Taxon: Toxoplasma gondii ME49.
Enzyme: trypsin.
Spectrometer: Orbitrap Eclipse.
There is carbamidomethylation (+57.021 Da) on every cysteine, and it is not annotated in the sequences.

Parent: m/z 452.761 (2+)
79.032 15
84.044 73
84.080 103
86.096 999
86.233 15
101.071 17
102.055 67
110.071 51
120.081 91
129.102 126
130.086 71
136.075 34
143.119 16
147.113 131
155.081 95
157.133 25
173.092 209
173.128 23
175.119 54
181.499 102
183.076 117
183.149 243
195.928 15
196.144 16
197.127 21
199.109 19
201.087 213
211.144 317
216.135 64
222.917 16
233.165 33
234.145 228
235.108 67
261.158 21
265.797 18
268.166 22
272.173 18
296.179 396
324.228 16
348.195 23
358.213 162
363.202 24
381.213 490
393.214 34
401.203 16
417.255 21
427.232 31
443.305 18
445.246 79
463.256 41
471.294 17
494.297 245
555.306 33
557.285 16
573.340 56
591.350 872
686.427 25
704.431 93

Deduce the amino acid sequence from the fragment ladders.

The neutral mass of the precursor (m/z 452.761, 2+) is 903.507 Da.

y ladder from the C-terminus, baseline water + proton = 19.018:
y1 147.113: +128.095 = K
y2 234.145: +87.032 = S
y3 381.213: +147.068 = F
y4 494.297: +113.084 = L/I
y5 591.350: +97.053 = P
y6 704.431: +113.081 = L/I
Remaining mass between the last y ion and MH+: 200.08 = tentatively A + E, order unknown

Partial sequence: {200.08}LPLFSK. L = Leu or Ile.

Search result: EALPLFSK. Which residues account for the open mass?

200.08 Da is EA, whose residues add up to 200.080.
The peptide's calculated mass is 903.507 Da.

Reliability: high, 99%
Assignments: 86.096 L/I immonium | 591.350 y(5) | 381.213 y(3) | 296.179 y(5)++ | 211.144 internal LP | 494.297 y(4) | 183.149 internal LP-CO | 234.145 y(2) | 201.087 b(2) | 173.092 a(2) | 358.213 internal PLF | 147.113 y(1) | 129.102 y(1)-H2O | 183.076 b(2)-H2O | 84.080 K-NH3 immonium | 704.431 y(6) | 120.081 F immonium | 445.246 internal PLFS | 84.044 E-H2O immonium | 130.086 y(1)-NH3 | 235.108 internal FS | 102.055 a(1) | 216.135 y(2)-H2O | 573.340 y(5)-H2O | 393.214 b(4)-H2O | 233.165 internal LF-CO | 686.427 y(6)-H2O | 363.202 y(3)-H2O | 261.158 internal LF | 471.294 internal LPLF | 324.228 internal LPL